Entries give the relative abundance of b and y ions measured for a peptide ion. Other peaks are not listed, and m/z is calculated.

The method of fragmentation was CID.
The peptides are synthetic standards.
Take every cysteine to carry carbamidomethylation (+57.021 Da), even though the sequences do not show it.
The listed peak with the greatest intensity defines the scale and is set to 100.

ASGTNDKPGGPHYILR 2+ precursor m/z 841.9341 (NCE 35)
x=401.287 y=3 (y3+)
x=414.696 y=2 (b9++)
x=431.188 y=1 (b5+)
x=456.756 y=2 (y8++)
x=505.283 y=4 (y9++)
x=546.215 y=9 (b6+)
x=560.263 y=4 (b12++)
x=564.350 y=5 (y4+)
x=569.330 y=22 (y10++)
x=641.794 y=1 (b13++)
x=674.310 y=9 (b7+)
x=683.865 y=2 (y12++)
x=698.336 y=2 (b14++)
x=701.409 y=2 (y5+)
x=734.389 y=6 (y13++)
x=754.878 y=2 (b15++)
x=762.900 y=9 (y14++)
x=771.363 y=4 (b8+)
x=798.462 y=9 (y6+)
x=806.416 y=8 (y15++)
x=855.484 y=4 (y7+)
x=885.406 y=1 (b10+)
x=912.505 y=8 (y8+)
x=1009.558 y=100 (y9+)
x=1119.518 y=3 (b12+)
x=1137.653 y=16 (y10+)
x=1252.680 y=3 (y11+)
x=1282.581 y=3 (b13+)
x=1366.723 y=1 (y12+)
x=1395.665 y=2 (b14+)
x=1508.749 y=4 (b15+)

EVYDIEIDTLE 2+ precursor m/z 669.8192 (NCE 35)
x=229.118 y=1 (b2+)
x=261.145 y=11 (y2+)
x=362.192 y=5 (y3+)
x=392.182 y=3 (b3+)
x=477.219 y=55 (y4+)
x=507.209 y=6 (b4+)
x=590.303 y=61 (y5+)
x=620.293 y=83 (b5+)
x=719.346 y=100 (y6+)
x=749.335 y=69 (b6+)
x=832.430 y=8 (y7+)
x=862.419 y=83 (b7+)
x=947.457 y=5 (y8+)
x=977.446 y=13 (b8+)
x=1078.494 y=25 (b9+)
x=1110.520 y=3 (y9+)
x=1191.578 y=50 (b10+)
x=1209.589 y=3 (y10+)

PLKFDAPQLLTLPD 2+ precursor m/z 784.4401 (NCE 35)
x=231.098 y=17 (y2+)
x=339.239 y=9 (b3+)
x=344.182 y=7 (y3+)
x=385.216 y=1 (b7++)
x=445.229 y=2 (y4+)
x=486.307 y=4 (b4+)
x=505.787 y=4 (b9++)
x=558.313 y=8 (y5+)
x=562.329 y=7 (b10++)
x=601.334 y=19 (b5+)
x=612.853 y=10 (b11++)
x=669.395 y=38 (b12++)
x=671.397 y=15 (y6+)
x=672.372 y=49 (b6+)
x=679.372 y=6 (y12++)
x=717.921 y=26 (b13++)
x=735.914 y=8 (y13++)
x=769.424 y=10 (b7+)
x=799.456 y=2 (y7+)
x=896.509 y=22 (y8+)
x=897.483 y=13 (b8+)
x=967.546 y=11 (y9+)
x=1010.567 y=18 (b9+)
x=1123.651 y=27 (b10+)
x=1224.699 y=19 (b11+)
x=1229.641 y=5 (y11+)
x=1337.783 y=100 (b12+)
x=1357.736 y=3 (y12+)

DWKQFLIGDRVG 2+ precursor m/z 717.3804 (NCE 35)
x=302.114 y=4 (b2+)
x=331.209 y=8 (y3+)
x=430.208 y=3 (b3+)
x=438.751 y=1 (y8++)
x=446.236 y=4 (y4+)
x=502.780 y=1 (y9++)
x=503.257 y=38 (y5+)
x=552.280 y=2 (b9++)
x=558.267 y=13 (b4+)
x=566.827 y=26 (y10++)
x=616.341 y=28 (y6+)
x=630.330 y=23 (b10++)
x=659.867 y=100 (y11++)
x=679.864 y=31 (b11++)
x=705.336 y=6 (b5+)
x=729.425 y=17 (y7+)
x=818.420 y=8 (b6+)
x=876.494 y=40 (y8+)
x=931.504 y=14 (b7+)
x=988.525 y=9 (b8+)
x=1004.552 y=42 (y9+)
x=1103.552 y=8 (b9+)
x=1132.647 y=4 (y10+)